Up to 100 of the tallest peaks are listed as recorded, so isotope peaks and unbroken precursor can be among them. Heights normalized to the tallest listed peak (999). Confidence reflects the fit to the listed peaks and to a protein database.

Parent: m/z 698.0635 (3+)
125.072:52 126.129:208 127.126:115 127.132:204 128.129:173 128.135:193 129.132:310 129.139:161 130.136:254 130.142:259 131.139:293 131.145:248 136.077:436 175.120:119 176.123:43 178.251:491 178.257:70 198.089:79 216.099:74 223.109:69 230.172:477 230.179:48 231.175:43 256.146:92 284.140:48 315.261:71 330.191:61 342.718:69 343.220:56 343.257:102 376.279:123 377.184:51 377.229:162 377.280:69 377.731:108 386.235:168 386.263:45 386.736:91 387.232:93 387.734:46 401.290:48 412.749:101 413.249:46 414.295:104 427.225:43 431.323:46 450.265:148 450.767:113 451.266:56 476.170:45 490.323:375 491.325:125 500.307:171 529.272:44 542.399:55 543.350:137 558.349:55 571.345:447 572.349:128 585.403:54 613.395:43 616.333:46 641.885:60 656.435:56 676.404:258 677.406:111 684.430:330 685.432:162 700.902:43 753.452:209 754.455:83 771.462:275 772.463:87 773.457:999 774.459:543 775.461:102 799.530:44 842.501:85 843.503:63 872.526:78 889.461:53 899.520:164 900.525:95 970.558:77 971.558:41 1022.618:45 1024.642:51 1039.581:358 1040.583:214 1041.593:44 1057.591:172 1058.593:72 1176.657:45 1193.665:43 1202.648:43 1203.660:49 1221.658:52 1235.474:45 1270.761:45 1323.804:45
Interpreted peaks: y1 at 376.279, y2 at 490.323, y3 at 676.404, y4 at 773.457, y4++ at 387.232, y5 at 872.526, y8 at 1193.665, b2 at 386.263, b3 at 500.307, b4 at 571.345, b5 at 684.430, b6 at 771.462, b7 at 842.501, b8 at 899.520, b9 at 970.558, b10 at 1057.591, y3-NH3++ at 330.191, b6-H2O at 753.452, b10-H2O at 1039.581, b11-H2O at 1202.648, a4 at 543.350, a5 at 656.435, int. SAG-H2O at 198.089, int. SAG at 216.099, int. PW-CO at 256.146, int. PW at 284.140, imm(Y) at 136.077, tag ion at 230.172, tag reporter at 126.129, tag reporter at 127.126, tag reporter at 127.132, tag reporter at 128.129, tag reporter at 128.135, tag reporter at 129.132, tag reporter at 129.139, tag reporter at 130.136, tag reporter at 130.142, tag reporter at 131.139, tag reporter at 131.145, tag ion M+1 at 231.175, y1 M+1 at 377.280, y4++ M+1 at 387.734, y2 M+1 at 491.325, b4 M+1 at 572.349, y3 M+1 at 677.406, b5 M+1 at 685.432, b6-H2O M+1 at 754.455, b6 M+1 at 772.463, y4 M+1 at 774.459, y4 M+2 at 775.461, b7 M+1 at 843.503, b8 M+1 at 900.525, b9 M+1 at 971.558, b10-H2O M+1 at 1040.583, b10-H2O M+2 at 1041.593, b10 M+1 at 1058.593, b11-H2O M+1 at 1203.660
Assignment: (tmt)-GVNALSAGASYVPWNK(tmt), near certain, 99%
Modified residues: a TMT 6/10/11-plex tag on the N-terminus and a TMT 6/10/11-plex tag on K16; Molecular formula: C90[13C]8H152N22[15N]2O26; Intensity explained: 76%; Source protein: TIGR04076 family protein (Dhaf_2872, B8FXH6); Residues: 63-78; Neutral mass: 2091.169 Da; Stretches of unproven order: G1-V2

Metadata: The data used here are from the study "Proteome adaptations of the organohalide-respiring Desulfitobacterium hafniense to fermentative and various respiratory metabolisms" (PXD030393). Organism: Desulfitobacterium hafniense DCB-2. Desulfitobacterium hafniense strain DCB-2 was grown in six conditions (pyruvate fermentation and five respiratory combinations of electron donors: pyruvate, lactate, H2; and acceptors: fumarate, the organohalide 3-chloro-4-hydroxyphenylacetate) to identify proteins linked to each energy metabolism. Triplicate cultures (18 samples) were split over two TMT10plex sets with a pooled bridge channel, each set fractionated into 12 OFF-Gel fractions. Experimental condition: strain: DCB-2; material: cells; extract: OFF-Gel peptide fraction; fraction: 12. Cleaved with trypsin. Setup: Orbitrap Fusion Lumos, HCD.